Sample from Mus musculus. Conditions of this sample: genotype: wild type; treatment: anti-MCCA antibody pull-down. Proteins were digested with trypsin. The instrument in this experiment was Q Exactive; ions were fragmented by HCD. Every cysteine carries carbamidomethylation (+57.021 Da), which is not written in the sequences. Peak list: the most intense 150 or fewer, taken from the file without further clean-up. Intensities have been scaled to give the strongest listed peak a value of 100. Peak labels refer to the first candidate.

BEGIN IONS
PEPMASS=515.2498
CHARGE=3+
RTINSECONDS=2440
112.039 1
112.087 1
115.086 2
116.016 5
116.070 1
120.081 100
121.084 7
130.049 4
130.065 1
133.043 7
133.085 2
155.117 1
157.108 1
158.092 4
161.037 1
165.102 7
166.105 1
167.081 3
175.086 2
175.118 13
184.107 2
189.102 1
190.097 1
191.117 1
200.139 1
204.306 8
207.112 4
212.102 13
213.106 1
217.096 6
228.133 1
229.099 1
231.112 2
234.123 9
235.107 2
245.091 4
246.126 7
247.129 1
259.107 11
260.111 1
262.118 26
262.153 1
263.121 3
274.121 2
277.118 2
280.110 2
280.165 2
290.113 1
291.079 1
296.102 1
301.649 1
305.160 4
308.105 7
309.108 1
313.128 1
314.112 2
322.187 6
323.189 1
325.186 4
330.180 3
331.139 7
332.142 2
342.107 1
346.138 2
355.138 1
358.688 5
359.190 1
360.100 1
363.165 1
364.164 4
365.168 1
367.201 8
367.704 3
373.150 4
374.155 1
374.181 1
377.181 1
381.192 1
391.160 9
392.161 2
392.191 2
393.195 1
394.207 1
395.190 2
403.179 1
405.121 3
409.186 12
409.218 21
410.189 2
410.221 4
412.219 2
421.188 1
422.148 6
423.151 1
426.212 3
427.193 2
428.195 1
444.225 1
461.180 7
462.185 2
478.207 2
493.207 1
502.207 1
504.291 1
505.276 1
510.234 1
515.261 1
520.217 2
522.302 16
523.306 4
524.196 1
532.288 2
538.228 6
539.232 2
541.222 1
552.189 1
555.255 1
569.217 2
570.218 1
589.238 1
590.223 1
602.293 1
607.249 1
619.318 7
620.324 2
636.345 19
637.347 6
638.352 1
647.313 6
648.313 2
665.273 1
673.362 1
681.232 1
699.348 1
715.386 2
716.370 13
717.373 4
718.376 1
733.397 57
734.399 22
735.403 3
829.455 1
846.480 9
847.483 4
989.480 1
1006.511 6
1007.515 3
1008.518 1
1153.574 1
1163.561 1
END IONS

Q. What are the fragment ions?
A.
- imm R-NH3, 112.087
- imm F, 120.081
- imm F iso1, 121.084
- b1+, 130.049
- imm C(cam), 133.043
- y1-H2O+, 157.108
- y1-NH3+, 158.092
- y1+, 175.118
- int. PN-CO, 184.107
- int. NL-CO, 200.139
- int. SF-CO, 207.112
- int. PN, 212.102
- int. PN iso1, 213.106
- int. SF-H2O, 217.096
- int. NL, 228.133
- int. FN-CO, 234.123
- int. SF, 235.107
- int. CL-CO, 246.126
- int. CL-CO iso1, 247.129
- b2-H2O+, 259.107
- b2-H2O+ iso1, 260.111
- int. FN, 262.118
- int. FN iso1, 263.121
- int. CL, 274.121
- b2+, 277.118
- int. FC-CO, 280.110
- y2-NH3+, 305.160
- int. FC, 308.105
- int. FC iso1, 309.108
- y2+, 322.187
- y2+ iso1, 323.189
- int. LPN, 325.186
- y6-NH3++, 358.688
- y6-NH3++ iso1, 359.190
- a3+, 363.165
- y6++, 367.201
- y6++ iso1, 367.704
- b3-H2O+, 373.150
- b3-H2O+ iso1, 374.155
- b3+, 391.160
- b3+ iso1, 392.161
- y3-NH3+, 392.191
- y3-NH3+ iso1, 393.195
- int. FNF, 409.186
- y3+, 409.218
- int. FNF iso1, 410.189
- y3+ iso1, 410.221
- int. PNLS, 412.219
- int. FCL, 421.188
- int. NFC, 422.148
- int. NFC iso1, 423.151
- y4-H2O+, 504.291
- y4-NH3+, 505.276
- a4+, 510.234
- b4-H2O+, 520.217
- y4+, 522.302
- y4+ iso1, 523.306
- b4+, 538.228
- b4+ iso1, 539.232
- int. FNFC, 569.217
- int. FNFC iso1, 570.218
- y5-NH3+, 619.318
- y5-NH3+ iso1, 620.324
- y5+, 636.345
- y5+ iso1, 637.347
- y5+ iso2, 638.352
- b5-NH3+, 681.232
- y6-H2O+, 715.386
- y6-NH3+, 716.370
- y6-NH3+ iso1, 717.373
- y6-NH3+ iso2, 718.376
- y6+, 733.397
- y6+ iso1, 734.399
- y6+ iso2, 735.403
- y7-NH3+, 829.455
- y7+, 846.480
- y7+ iso1, 847.483
- y8-NH3+, 989.480
- y8+, 1006.511
- y8+ iso1, 1007.515
- y8+ iso2, 1008.518
- y9+, 1153.574

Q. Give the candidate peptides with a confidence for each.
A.
1. [Acetyl]-SFNFCLPNLSFR [firm, 99%]

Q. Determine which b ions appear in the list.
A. b1, b2, b3 and b4.

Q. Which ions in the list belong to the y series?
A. y1, y2, y3, y4, y5, y6, y7, y8 and y9.

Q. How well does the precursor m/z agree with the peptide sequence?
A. Expected m/z 515.2503; deviation -0.9 ppm.